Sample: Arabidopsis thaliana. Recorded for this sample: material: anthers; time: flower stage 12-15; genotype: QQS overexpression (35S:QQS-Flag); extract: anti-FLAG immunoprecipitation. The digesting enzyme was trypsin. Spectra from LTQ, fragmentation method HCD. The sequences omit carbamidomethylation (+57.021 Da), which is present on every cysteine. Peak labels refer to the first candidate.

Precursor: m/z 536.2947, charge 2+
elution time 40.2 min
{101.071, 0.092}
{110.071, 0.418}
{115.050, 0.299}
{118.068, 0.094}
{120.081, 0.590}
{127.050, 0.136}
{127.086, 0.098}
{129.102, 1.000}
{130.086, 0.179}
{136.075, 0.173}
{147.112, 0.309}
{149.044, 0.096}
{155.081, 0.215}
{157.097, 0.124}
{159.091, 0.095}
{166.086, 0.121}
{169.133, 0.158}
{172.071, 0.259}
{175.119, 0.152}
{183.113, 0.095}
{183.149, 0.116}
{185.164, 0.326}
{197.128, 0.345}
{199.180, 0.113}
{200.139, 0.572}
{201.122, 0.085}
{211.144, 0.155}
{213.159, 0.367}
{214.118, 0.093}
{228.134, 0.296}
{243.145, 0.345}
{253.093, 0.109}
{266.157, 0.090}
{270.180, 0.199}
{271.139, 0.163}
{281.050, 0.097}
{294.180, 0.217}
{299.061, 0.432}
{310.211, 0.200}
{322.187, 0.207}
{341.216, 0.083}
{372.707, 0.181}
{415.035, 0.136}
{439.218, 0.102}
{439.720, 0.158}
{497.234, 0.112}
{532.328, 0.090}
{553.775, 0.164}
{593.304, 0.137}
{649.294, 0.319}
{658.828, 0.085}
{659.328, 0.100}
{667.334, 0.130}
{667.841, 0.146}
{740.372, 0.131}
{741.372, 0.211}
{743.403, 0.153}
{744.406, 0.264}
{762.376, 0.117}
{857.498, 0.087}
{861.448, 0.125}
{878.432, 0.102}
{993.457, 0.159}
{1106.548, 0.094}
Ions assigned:
imm F	120.081
y(5)	649.294
y(2)	322.187
b(3)	310.211
b(2)	211.144
y(1)	175.119
y(7)	861.448
y(6)	762.376
a(2)	183.149
Possible peptides:
1. IPVIPDDFR (high, 99%)
Mods: none
Elemental formula: C50H78N12O14
Monoisotopic mass: 1070.5760 Da
Intensity explained: 16%
Bond coverage: 5 of 8
Neutral mass: 1070.575 Da
Another precursor seems to contribute: GGGVNLIDHFNGQFK [z=3] - b(2) 115.050, y(1) 147.112, b(3) 172.071, b(4) 271.139, y(2) 294.180, y(5) 593.304, y(6) 740.372